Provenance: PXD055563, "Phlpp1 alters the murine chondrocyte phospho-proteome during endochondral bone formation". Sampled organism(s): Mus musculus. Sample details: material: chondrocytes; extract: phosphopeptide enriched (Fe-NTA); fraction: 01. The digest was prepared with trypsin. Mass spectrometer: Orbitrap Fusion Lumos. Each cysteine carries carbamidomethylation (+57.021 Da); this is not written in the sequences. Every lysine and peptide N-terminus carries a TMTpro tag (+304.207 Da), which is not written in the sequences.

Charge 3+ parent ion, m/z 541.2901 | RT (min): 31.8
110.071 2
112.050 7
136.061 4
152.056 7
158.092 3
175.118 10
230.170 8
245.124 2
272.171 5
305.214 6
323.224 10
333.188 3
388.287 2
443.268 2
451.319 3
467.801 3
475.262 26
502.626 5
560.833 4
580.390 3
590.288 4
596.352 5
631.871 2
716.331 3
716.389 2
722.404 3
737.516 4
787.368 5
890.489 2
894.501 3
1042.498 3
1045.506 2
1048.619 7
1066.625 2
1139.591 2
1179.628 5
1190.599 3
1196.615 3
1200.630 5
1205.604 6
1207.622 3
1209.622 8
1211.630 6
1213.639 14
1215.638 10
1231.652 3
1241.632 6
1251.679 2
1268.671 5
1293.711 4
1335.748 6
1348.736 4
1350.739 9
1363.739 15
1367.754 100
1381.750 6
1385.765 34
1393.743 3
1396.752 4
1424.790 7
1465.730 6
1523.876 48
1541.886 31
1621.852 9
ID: KAGS(+79.97)DAAASR (confidence 90%)
Molecular formula: C52[13C]14H115N16[15N]4O24P; Bond coverage: 5 of 9; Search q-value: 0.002; Measured neutral mass: 1620.848 Da; Order taken from the database: A2-S4, A8-S9
What each peak is: y1 175.118; y3 333.188; y5 475.262; y6 590.288; b1 737.516; y1-NH3 158.092; y2-NH3 245.124; y8-H3PO4 716.331; y9-H3PO4 787.368; b4-H3PO4++ 467.801; b6-H2O 1200.630; b6-H3PO4++ 560.833; b7-H3PO4++ 596.352; b8-H3PO4++ 631.871; prec 1621.852; tag ion 305.214